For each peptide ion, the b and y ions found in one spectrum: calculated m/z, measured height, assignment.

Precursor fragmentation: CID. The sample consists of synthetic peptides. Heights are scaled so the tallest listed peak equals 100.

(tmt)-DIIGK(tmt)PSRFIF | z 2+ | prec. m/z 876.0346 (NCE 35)
345.197 [24] [b1+]
458.281 [11] [b2+]
493.326 [3] [b5++]
562.345 [1] [y7++]
571.365 [9] [b3+]
582.340 [2] [y4+]
585.368 [3] [b7++]
590.856 [6] [y8++]
628.387 [4] [b4+]
647.398 [5] [y9++]
663.419 [25] [b8++]
703.940 [100] [y10++]
736.953 [37] [b9++]
766.425 [24] [y6+]
793.495 [70] [b10++]
985.645 [17] [b5+]
1123.682 [4] [y7+]
1169.729 [2] [b7+]
1180.704 [19] [y8+]
1293.788 [13] [y9+]
1406.872 [13] [y10+]

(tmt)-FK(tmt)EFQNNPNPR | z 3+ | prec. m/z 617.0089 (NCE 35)
272.172 [10] [y2+]
367.752 [10] [b2++]
377.239 [10] [b1+]
386.215 [10] [y3+]
432.273 [50] [b3++]
483.267 [40] [y4+]
493.744 [20] [y8++]
505.807 [30] [b4++]
558.265 [95] [y9++]
569.837 [65] [b5++]
597.310 [35] [y5+]
626.858 [30] [b6++]
683.880 [100] [b7++]
711.353 [20] [y6+]
732.406 [15] [b8++]
736.894 [20] [y10++]
789.427 [75] [b9++]
837.954 [40] [b10++]
839.412 [35] [y7+]
863.539 [5] [b3+]
986.480 [20] [y8+]
1115.523 [5] [y9+]

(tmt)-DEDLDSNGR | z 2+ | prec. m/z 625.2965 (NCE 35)
232.140 [1] [y2+]
345.197 [10] [b1+]
346.183 [3] [y3+]
433.215 [92] [y4+]
474.240 [8] [b2+]
548.242 [5] [y5+]
589.267 [70] [b3+]
661.326 [51] [y6+]
702.351 [10] [b4+]
776.353 [9] [y7+]
817.378 [100] [b5+]
904.410 [6] [b6+]
905.396 [12] [y8+]
1018.453 [4] [b7+]
1075.474 [7] [b8+]

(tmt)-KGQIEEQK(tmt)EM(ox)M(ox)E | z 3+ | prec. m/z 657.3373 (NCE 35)
295.096 [11] [y2+]
328.718 [1] [b4++]
358.265 [1] [b1+]
393.240 [4] [b5++]
415.287 [2] [b2+]
442.131 [13] [y3+]
457.761 [8] [b6++]
464.720 [2] [y5++]
521.790 [16] [b7++]
528.749 [10] [y6++]
543.345 [13] [b3+]
571.174 [15] [y4+]
593.270 [16] [y7++]
700.419 [100] [b8++]
714.333 [3] [y9++]
764.940 [49] [b9++]
785.472 [15] [b5+]
806.873 [3] [y11++]
838.458 [57] [b10++]
911.976 [4] [b11++]
914.514 [7] [b6+]
928.432 [12] [y5+]
1042.573 [2] [b7+]
1056.490 [6] [y6+]
1185.533 [2] [y7+]

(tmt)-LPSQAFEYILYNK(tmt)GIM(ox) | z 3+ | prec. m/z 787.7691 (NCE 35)
279.137 [9] [y2+]
336.159 [45] [y3+]
343.254 [9] [b1+]
485.765 [18] [y6++]
542.307 [18] [y7++]
655.398 [9] [b4+]
693.417 [73] [y4+]
726.435 [27] [b5+]
807.460 [100] [y5+]
873.503 [9] [b6+]
970.523 [82] [y6+]
1002.546 [45] [b7+]
1083.607 [27] [y7+]
1165.609 [27] [b8+]
1278.693 [18] [b9+]

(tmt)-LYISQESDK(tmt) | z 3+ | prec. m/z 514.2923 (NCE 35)
246.155 [1] [y2++]
289.671 [4] [y3++]
343.254 [2] [b1+]
354.192 [5] [y4++]
376.276 [36] [y1+]
418.222 [22] [y5++]
461.738 [19] [y6++]
491.303 [47] [y2+]
506.318 [34] [b2+]
578.335 [100] [y3+]
619.402 [50] [b3+]
706.434 [27] [b4+]
707.377 [73] [y4+]
834.492 [5] [b5+]
835.436 [10] [y5+]
922.468 [2] [y6+]

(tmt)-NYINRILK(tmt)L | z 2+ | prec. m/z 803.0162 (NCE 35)
344.213 [6] [b1+]
445.756 [3] [b5++]
489.360 [13] [y2+]
507.276 [7] [b2+]
549.882 [1] [y7++]
558.840 [7] [b7++]
602.444 [10] [y3+]
620.361 [7] [b3+]
631.413 [6] [y8++]
715.528 [20] [y4+]
734.403 [3] [b4+]
737.469 [100] [b8++]
871.629 [3] [y5+]
890.505 [7] [b5+]
985.672 [6] [y6+]
1003.589 [3] [b6+]
1098.756 [6] [y7+]
1116.673 [11] [b7+]
1261.819 [7] [y8+]

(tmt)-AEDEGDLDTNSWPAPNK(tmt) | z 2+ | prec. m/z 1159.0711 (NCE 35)
376.276 [9] [y1+]
430.250 [9] [b2+]
490.319 [2] [y2+]
545.277 [30] [b3+]
587.371 [69] [y3+]
658.409 [10] [y4+]
674.319 [9] [b4+]
731.341 [3] [b5+]
755.461 [100] [y5+]
846.368 [66] [b6+]
941.541 [17] [y6+]
959.452 [10] [b7+]
1008.971 [4] [y16++]
1028.573 [13] [y7+]
1074.479 [65] [b8+]
1142.616 [7] [y8+]
1175.526 [3] [b9+]
1243.663 [40] [y9+]
1289.569 [14] [b10+]
1358.690 [17] [y10+]
1376.601 [17] [b11+]
1471.774 [26] [y11+]
1562.681 [33] [b12+]
1586.801 [1] [y12+]
1643.823 [8] [y13+]
1659.734 [3] [b13+]
1730.771 [25] [b14+]
1772.865 [11] [y14+]
1887.892 [3] [y15+]
1941.866 [3] [b16+]

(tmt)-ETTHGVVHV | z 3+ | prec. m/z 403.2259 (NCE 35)
118.086 [2] [y1+]
128.076 [1] [y2++]
227.145 [2] [y4++]
255.145 [7] [y2+]
255.655 [2] [y5++]
324.185 [47] [y6++]
349.687 [35] [b4++]
354.214 [9] [y3+]
359.213 [17] [b1+]
374.709 [10] [y7++]
378.198 [19] [b5++]
425.233 [2] [y8++]
427.732 [19] [b6++]
453.282 [3] [y4+]
460.260 [3] [b2+]
477.266 [83] [b7++]
510.303 [35] [y5+]
545.796 [100] [b8++]
561.308 [24] [b3+]
647.362 [3] [y6+]
854.457 [2] [b6+]
953.525 [6] [b7+]

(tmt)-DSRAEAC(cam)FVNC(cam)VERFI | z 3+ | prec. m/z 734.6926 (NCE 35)
279.170 [2] [y2+]
294.669 [5] [b3++]
345.197 [21] [b1+]
394.709 [12] [b5++]
430.227 [4] [b6++]
432.229 [2] [b2+]
435.271 [16] [y3+]
510.243 [16] [b7++]
564.314 [9] [y4+]
583.777 [28] [b8++]
633.311 [32] [b9++]
659.367 [4] [b4+]
663.382 [9] [y5+]
672.315 [2] [y10++]
690.332 [42] [b10++]
770.348 [23] [b11++]
772.355 [4] [y12++]
788.410 [2] [b5+]
819.882 [16] [b12++]
823.413 [14] [y6+]
859.447 [2] [b6+]
884.403 [37] [b13++]
885.924 [4] [y14++]
929.440 [100] [y15++]
937.456 [30] [y7+]
1019.478 [4] [b7+]
1035.988 [2] [b15++]
1036.524 [16] [y8+]
1166.546 [2] [b8+]
1183.593 [5] [y9+]
1265.615 [4] [b9+]
1343.624 [2] [y10+]
1414.661 [5] [y11+]

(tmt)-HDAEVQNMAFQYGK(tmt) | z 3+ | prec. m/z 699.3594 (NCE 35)
217.152 [1] [y2++]
298.684 [1] [y3++]
362.713 [2] [y4++]
376.276 [25] [y1+]
391.206 [1] [b5++]
433.297 [72] [y2+]
436.247 [6] [y5++]
455.235 [12] [b6++]
471.766 [2] [y6++]
482.256 [3] [b2+]
512.256 [20] [b7++]
553.293 [3] [b3+]
577.777 [25] [b8++]
594.308 [2] [y8++]
596.361 [59] [y3+]
613.295 [78] [b9++]
658.337 [7] [y9++]
682.336 [11] [b4+]
686.829 [40] [b10++]
707.871 [2] [y10++]
724.419 [26] [y4+]
750.859 [87] [b11++]
772.392 [4] [y11++]
781.404 [6] [b5+]
807.911 [3] [y12++]
832.390 [100] [b12++]
860.901 [10] [b13++]
865.424 [1] [y13++]
871.488 [23] [y5+]
909.463 [5] [b6+]
942.525 [11] [y6+]
1023.506 [5] [b7+]
1073.565 [2] [y7+]
1154.546 [3] [b8+]
1187.608 [4] [y8+]
1225.583 [6] [b9+]
1372.652 [1] [b10+]

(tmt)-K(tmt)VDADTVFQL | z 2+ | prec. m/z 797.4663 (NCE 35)
407.229 [3] [y3+]
494.297 [32] [b5++]
544.821 [11] [b6++]
587.428 [5] [b1+]
594.355 [42] [b7++]
667.890 [55] [b8++]
686.497 [3] [b2+]
722.372 [2] [y6+]
731.919 [100] [b9++]
801.523 [4] [b3+]
872.561 [2] [b4+]
987.588 [7] [b5+]
1088.635 [3] [b6+]
1187.704 [13] [b7+]
1334.772 [9] [b8+]

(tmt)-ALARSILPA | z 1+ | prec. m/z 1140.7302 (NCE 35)
414.291 [23] [b2+]
485.328 [26] [b3+]
641.430 [42] [b4+]
656.409 [9] [y6+]
727.446 [9] [y7+]
728.462 [21] [b5+]
840.530 [16] [y8+]
841.546 [33] [b6+]
954.630 [100] [b7+]
1051.682 [47] [b8+]

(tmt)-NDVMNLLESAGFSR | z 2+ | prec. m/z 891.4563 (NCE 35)
262.151 [1] [y2+]
344.213 [14] [b1+]
409.219 [1] [y3+]
459.240 [100] [b2+]
466.241 [7] [y4+]
537.278 [7] [y5+]
547.285 [1] [y10++]
558.308 [34] [b3+]
624.310 [64] [y6+]
689.349 [22] [b4+]
753.353 [22] [y7+]
803.392 [45] [b5+]
866.437 [27] [y8+]
916.476 [41] [b6+]
979.521 [17] [y9+]
1029.560 [30] [b7+]
1093.564 [29] [y10+]
1158.603 [49] [b8+]
1224.604 [46] [y11+]
1245.635 [10] [b9+]
1316.672 [6] [b10+]
1323.673 [84] [y12+]
1373.693 [8] [b11+]
1438.699 [19] [y13+]
1520.762 [4] [b12+]
1607.794 [9] [b13+]